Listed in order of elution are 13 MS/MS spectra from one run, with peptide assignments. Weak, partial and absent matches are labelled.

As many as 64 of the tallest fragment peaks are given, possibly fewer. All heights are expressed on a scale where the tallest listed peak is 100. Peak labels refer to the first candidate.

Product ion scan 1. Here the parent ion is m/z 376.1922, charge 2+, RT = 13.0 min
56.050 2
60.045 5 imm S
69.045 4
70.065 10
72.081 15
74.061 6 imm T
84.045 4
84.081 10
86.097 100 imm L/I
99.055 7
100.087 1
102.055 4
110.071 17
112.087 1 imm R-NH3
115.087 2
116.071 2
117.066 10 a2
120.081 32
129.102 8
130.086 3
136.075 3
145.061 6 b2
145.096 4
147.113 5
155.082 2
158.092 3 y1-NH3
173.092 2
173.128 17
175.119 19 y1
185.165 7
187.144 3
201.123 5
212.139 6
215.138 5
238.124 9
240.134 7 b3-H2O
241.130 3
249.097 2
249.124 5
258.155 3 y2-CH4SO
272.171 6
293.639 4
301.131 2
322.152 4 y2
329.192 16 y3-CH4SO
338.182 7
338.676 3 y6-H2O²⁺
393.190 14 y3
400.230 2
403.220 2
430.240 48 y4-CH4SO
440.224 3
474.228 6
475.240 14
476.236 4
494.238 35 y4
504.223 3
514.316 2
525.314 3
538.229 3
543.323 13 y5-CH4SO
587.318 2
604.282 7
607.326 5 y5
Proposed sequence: GSLTAM[+15.9949]R
Assignment confidence: 0.85
Molecular formula: C29H54N10O11S; Calculated mass: 750.3694 Da

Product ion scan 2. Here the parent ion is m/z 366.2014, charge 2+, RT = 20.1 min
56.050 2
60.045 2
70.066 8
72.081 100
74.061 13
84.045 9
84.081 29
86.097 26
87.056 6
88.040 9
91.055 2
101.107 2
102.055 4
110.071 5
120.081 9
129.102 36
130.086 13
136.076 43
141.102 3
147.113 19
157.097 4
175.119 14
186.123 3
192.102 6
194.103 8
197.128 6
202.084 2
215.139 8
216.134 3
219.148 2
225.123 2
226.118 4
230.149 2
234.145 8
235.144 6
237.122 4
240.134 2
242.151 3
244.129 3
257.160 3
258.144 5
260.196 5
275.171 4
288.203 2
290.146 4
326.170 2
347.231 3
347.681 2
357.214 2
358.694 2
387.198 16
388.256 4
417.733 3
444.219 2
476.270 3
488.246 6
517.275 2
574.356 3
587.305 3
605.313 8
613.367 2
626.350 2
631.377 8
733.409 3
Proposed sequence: unassigned

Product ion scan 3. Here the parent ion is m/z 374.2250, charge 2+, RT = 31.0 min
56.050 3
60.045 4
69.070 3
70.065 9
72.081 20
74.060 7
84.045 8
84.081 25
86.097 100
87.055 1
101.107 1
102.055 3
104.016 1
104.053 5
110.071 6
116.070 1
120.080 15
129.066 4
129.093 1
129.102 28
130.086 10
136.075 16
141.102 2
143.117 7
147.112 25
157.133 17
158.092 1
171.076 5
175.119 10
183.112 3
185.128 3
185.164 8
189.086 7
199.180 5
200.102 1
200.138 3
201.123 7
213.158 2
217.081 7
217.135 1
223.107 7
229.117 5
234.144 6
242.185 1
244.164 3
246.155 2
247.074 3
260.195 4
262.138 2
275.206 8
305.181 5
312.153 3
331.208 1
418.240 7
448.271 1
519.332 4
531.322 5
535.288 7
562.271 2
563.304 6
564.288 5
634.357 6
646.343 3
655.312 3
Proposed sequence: no confident match

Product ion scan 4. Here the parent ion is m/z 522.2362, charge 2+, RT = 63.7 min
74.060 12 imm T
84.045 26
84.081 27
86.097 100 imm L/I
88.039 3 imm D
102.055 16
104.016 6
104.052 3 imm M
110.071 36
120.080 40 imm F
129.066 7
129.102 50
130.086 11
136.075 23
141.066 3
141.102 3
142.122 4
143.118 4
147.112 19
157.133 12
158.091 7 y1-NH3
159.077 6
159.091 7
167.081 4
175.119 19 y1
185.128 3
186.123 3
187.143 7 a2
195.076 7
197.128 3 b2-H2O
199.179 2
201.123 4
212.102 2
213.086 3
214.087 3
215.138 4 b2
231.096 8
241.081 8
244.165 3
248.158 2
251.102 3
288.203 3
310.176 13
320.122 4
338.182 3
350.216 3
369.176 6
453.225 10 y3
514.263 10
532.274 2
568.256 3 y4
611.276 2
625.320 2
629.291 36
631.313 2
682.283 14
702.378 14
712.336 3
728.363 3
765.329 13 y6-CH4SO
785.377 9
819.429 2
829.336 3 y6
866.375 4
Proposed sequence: LTM[+15.9949]NDFMR
Assignment confidence: 0.40

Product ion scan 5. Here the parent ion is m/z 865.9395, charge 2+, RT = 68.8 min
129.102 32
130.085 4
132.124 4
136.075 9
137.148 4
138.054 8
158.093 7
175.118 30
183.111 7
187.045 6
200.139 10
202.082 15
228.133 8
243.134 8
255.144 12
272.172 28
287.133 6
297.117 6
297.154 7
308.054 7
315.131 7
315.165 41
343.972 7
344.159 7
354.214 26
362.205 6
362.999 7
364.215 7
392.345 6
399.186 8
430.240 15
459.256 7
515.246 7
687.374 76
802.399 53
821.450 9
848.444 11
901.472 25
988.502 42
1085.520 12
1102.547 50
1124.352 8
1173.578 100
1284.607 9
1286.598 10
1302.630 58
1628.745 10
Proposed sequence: no confident match

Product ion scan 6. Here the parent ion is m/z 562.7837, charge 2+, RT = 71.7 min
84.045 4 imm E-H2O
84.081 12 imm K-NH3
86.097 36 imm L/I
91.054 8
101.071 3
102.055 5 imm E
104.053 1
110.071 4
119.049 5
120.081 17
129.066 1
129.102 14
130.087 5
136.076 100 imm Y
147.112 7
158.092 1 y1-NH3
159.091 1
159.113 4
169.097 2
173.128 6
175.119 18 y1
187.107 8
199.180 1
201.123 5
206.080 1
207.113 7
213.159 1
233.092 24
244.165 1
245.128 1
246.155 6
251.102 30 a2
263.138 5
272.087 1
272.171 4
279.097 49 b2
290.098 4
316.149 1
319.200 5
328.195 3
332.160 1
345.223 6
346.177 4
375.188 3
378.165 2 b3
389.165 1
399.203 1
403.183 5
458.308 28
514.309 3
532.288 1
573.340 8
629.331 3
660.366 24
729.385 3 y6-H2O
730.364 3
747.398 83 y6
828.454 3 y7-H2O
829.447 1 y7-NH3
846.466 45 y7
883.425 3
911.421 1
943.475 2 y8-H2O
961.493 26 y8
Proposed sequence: YDVKDIESR
Assignment confidence: 0.55

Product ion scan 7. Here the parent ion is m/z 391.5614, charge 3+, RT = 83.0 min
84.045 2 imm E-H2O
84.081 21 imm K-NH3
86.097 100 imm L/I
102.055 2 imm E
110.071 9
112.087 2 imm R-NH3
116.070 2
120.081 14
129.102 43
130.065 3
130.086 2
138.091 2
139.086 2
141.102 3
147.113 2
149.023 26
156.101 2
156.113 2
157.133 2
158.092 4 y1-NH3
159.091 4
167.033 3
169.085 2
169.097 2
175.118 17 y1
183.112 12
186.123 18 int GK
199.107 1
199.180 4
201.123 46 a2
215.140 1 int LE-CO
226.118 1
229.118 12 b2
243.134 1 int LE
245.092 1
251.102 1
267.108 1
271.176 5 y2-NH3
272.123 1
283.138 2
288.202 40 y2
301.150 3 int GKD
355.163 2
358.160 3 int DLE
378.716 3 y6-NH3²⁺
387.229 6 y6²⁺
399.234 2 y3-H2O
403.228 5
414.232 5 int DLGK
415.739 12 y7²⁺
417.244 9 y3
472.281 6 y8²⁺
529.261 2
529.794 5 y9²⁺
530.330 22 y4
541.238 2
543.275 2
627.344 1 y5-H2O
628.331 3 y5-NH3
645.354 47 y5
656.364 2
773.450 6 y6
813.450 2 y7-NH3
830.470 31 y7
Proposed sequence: LDLGKDLEIR at M+1
Assignment confidence: 0.90
Molecular formula: C51H90N14O17; Calculated mass: 1170.6608 Da

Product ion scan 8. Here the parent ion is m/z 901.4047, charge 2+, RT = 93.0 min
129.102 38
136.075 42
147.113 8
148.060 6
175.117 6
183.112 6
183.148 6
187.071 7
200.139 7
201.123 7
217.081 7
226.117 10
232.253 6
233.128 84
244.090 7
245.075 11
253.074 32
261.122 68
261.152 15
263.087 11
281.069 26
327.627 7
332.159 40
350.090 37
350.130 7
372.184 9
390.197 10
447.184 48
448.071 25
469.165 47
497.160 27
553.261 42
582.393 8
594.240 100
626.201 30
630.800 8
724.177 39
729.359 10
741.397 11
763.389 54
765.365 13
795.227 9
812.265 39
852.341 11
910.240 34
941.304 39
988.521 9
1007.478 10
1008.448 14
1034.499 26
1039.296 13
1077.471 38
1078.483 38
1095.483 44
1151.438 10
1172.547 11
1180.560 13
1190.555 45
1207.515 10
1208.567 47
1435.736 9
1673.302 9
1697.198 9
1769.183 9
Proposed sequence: no confident match

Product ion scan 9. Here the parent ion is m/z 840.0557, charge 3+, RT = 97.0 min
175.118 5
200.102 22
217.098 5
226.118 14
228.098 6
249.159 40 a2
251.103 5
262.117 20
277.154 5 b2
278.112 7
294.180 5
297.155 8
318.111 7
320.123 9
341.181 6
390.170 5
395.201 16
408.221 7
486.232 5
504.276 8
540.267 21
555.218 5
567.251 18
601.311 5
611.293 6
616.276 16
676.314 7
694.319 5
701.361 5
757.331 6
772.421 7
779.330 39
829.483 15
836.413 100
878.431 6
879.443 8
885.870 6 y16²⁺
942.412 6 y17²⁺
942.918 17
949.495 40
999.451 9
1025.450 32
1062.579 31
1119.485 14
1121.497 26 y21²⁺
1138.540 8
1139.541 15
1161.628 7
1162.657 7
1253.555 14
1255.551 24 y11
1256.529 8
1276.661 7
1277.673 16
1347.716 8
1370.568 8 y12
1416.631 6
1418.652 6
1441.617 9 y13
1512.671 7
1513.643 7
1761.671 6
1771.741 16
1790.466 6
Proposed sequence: YIGSTLIEEAADGESYRDGQSEK
Assignment confidence: 0.90
Molecular formula: C106H164N28O43; Calculated mass: 2517.1507 Da
Probable co-eluting peptide: FNYDLGEYGDVTER, 2+, precursor 839.37. Ions: y1 175.118, b2 262.117, y4 504.276, y9 1025.450, y10 1138.540, y11 1253.555, y12 1416.631

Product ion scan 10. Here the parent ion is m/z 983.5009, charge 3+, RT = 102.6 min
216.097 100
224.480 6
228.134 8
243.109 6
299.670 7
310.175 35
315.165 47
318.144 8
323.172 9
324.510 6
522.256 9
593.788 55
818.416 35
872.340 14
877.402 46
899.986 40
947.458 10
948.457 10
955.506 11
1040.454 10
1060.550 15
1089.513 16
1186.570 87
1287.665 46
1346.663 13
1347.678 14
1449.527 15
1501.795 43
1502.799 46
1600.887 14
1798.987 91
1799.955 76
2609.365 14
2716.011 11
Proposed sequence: unknown

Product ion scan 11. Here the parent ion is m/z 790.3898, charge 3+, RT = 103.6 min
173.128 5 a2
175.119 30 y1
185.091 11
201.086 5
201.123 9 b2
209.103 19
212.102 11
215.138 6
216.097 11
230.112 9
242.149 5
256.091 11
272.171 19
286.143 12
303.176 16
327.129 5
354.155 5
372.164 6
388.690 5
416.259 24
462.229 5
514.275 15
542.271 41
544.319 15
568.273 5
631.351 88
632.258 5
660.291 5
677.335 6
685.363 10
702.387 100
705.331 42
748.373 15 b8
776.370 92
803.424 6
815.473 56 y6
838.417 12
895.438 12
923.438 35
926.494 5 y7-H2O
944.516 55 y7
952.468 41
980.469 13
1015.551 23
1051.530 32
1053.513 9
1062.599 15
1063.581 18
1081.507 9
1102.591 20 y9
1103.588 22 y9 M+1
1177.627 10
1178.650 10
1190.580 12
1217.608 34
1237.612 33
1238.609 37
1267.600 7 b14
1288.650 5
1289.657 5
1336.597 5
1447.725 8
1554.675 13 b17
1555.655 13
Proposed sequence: SIKTGSSSGSNSSSTGEEERLLR
Assignment confidence: 0.30

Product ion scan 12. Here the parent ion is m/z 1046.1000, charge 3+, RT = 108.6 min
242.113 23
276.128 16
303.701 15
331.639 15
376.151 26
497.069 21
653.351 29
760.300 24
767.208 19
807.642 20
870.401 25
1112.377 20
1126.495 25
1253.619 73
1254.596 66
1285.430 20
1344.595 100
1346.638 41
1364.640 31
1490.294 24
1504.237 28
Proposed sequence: no reliable match

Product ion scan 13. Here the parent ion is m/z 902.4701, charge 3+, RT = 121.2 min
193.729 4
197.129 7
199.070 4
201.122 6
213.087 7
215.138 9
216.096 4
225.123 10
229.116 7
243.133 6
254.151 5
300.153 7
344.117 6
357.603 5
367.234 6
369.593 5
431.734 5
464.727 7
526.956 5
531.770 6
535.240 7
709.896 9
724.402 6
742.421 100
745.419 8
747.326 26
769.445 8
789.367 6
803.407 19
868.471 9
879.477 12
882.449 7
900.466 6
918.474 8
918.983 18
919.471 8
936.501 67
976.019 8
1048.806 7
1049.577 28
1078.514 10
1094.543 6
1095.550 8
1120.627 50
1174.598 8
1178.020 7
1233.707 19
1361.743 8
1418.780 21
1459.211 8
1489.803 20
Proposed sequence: not identified

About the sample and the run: Sample origin: Mytilus edulis. The sample: material: digestive gland mitochondria; extract: phosphoprotein enrichment; treatment: normoxic control. Peptides were generated by digestion with trypsin. Instrument used: Q Exactive.